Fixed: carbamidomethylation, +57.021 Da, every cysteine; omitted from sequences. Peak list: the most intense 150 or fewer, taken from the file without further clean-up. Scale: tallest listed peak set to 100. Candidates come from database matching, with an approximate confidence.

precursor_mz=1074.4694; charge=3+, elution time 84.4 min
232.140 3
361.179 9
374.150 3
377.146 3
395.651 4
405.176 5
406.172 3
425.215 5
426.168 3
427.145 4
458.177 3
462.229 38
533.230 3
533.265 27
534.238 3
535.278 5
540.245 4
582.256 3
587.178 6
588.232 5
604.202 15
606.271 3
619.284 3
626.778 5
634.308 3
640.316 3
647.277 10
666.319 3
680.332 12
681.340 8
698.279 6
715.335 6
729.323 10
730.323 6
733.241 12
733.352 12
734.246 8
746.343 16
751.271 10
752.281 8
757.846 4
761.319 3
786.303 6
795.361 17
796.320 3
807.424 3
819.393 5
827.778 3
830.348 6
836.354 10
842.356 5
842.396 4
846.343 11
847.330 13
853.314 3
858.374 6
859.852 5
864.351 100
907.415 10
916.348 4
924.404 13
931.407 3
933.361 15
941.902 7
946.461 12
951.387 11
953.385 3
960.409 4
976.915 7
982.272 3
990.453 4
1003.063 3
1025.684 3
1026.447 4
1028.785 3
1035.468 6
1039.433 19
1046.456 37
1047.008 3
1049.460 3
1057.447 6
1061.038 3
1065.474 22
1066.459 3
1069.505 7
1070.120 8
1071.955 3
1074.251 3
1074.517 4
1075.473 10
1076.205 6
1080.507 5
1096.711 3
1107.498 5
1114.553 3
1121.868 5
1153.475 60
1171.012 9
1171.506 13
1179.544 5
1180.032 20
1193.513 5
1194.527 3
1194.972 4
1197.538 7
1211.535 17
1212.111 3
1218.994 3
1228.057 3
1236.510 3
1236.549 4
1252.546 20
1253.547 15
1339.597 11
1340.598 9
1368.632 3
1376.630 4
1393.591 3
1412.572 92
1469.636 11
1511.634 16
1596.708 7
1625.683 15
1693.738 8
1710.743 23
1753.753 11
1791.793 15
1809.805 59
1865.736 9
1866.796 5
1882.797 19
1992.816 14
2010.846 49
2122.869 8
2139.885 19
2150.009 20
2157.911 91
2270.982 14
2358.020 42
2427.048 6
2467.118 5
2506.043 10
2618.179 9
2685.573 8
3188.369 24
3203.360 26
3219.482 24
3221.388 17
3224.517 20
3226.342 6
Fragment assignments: 232.140 (y2); 361.179 (y3); 462.229 (y4); 533.265 (y5); 680.332 (y6); 795.361 (y7); 924.404 (y8); 1039.433 (y9); 1153.475 (y10); 1252.546 (y11); 626.778 (y11(2+)); 1412.572 (y12); 1511.634 (y13); 1625.683 (y14); 1753.753 (y15); 1882.797 (y16); 941.902 (y16(2+)); 2010.846 (y17); 2157.911 (y18); 2270.982 (y19); 2358.020 (y20); 2618.179 (y22); 604.202 (b5); 751.271 (b6); 864.351 (b7); 951.387 (b8); 1211.535 (b10); 1339.597 (b11); 1596.708 (b13); 1710.743 (b14); 1809.805 (b15); 2427.048 (b20); 698.279 (y12-NH3(2+)); 1865.736 (y16-NH3); 1992.816 (y17-H2O); 2139.885 (y18-H2O); 1171.012 (y20-NH3(2+)); 426.168 (b4-H2O); 427.145 (b4-NH3); 587.178 (b5-NH3); 846.343 (b7-H2O); 847.330 (b7-NH3); 933.361 (b8-H2O); 1046.456 (b9-H2O); 1193.513 (b10-H2O); 1693.738 (b14-NH3); 1791.793 (b15-H2O); 836.354 (a7); 3221.388 (precursor); 374.150 (NVC internal); 405.176 (FQE internal); 681.340 (y6 isotope); 1171.506 (y20-NH3(2+) isotope); 1253.547 (y11 isotope); 1340.598 (b11 isotope)
Interpretation: QEEGCFISIFQEQNVCVNDEDFATEGR
Est. probability: 99%
Competing matches: none found
Mods: only the fixed ones | Elemental formula: C135H201N37O51S2 | Calculated mass: 3220.3714 Da | Matched intensity: 64%

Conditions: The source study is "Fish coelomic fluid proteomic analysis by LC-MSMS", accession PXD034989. Digested with trypsin. Instrument | timsTOF Pro.